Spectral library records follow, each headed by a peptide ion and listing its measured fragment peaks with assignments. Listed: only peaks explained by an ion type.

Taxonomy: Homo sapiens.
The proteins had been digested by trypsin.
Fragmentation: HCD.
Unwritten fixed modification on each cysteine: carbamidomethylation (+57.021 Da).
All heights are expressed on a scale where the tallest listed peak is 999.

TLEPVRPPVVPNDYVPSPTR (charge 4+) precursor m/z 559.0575
136.08: 348 [Y immonium]; 157.10: 26 [int(PS-28)]; 175.12: 15 [y_1]; 185.09: 37 [int(PS)]; 187.14: 188 [a_2]; 197.13: 11 [b_2-18]; 212.10: 32 [int(PN)]; 215.14: 178 [b_2]; 279.16: 294 [y_5^2+]; 327.13: 380 [int(PND)]
328.69: 14 [y_6^2+]; 344.18: 108 [b_3]; 356.19: 16 [y_3-17]; 373.22: 91 [y_3]; 393.25: 10 [int(PPVV)]; 426.20: 31 [int(VPND)]; 460.25: 58 [y_4]; 490.20: 80 [int(PNDY)]; 539.30: 32 [y_5-18]; 544.83: 51 [b_10^2+]
557.31: 999 [y_5]; 573.29: 13 [y_10^2+]; 589.26: 23 [int(PNDYV)]; 646.41: 13 [int(PVRPPV)]; 656.38: 42 [y_6]; 696.41: 59 [b_6]; 707.89: 91 [b_13^2+]; 780.42: 10 [b_14-18^2+]; 789.42: 98 [b_14^2+]; 789.92: 104 [b_14^2+ 13C]
838.96: 23 [b_15^2+]; 989.58: 37 [b_9]; 1060.66: 12 [a_10]; 1088.65: 287 [b_10]; 1414.78: 30 [b_13]
Certainty: high, 99%

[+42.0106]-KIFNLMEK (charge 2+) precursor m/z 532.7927
120.08: 33 [F immonium]; 129.10: 82 [y_1-18]; 130.09: 36 [y_1-17]; 143.12: 135 [a_1]; 147.11: 110 [y_1]; 256.20: 999 [a_2]; 258.14: 84 [y_2-18]; 262.12: 99 [int(FN)]; 276.16: 78 [y_2]; 284.20: 121 [b_2]
375.20: 171 [int(IFN)]; 407.19: 129 [y_3]; 431.26: 22 [b_3]; 488.28: 19 [int(IFNL)]; 506.24: 22 [int(FNLM)]; 520.28: 33 [y_4]; 634.32: 82 [y_5]; 658.39: 27 [b_5]; 781.39: 607 [y_6]; 894.47: 157 [y_7]
Certainty: fairly high, 95%
Alternatives: K[+42.0106]IFNLMEK (very low, 5%)

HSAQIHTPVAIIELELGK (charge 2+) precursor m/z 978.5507
110.07: 24 [H immonium]; 129.10: 14 [y_1-18]; 204.13: 41 [y_2]; 225.10: 38 [b_2]; 296.13: 23 [b_3]; 317.22: 124 [y_3]; 424.19: 116 [b_4]; 446.26: 64 [y_4]; 509.28: 65 [a_5]; 520.26: 19 [b_5-17]
521.78: 18 [b_10^2+]; 537.28: 267 [b_5]; 559.35: 28 [y_5]; 578.31: 25 [b_11^2+]; 674.34: 177 [b_6]; 688.38: 31 [y_6]; 699.38: 114 [b_13^2+]; 755.93: 66 [b_14^2+]; 757.38: 56 [b_7-18]; 775.38: 229 [b_7]
811.44: 31 [b_15-18^2+]; 820.44: 243 [b_15^2+]; 820.95: 289 [b_15^2+ 13C]; 866.51: 152 [y_16^2+]; 876.99: 145 [b_16^2+]; 877.49: 262 [b_16^2+ 13C]; 896.99: 24 [b_17-17^2+]; 905.50: 87 [b_17^2+]; 906.00: 174 [b_17^2+ 13C]; 910.02: 88 [y_17^2+]
969.55: 699 [p-18^2+]; 970.05: 999 [p-17^2+]; 1155.63: 32 [b_11]; 1181.72: 244 [y_11]; 1268.70: 37 [b_12]; 1282.77: 146 [y_12]; 1419.83: 217 [y_13]
Certainty: high, 99%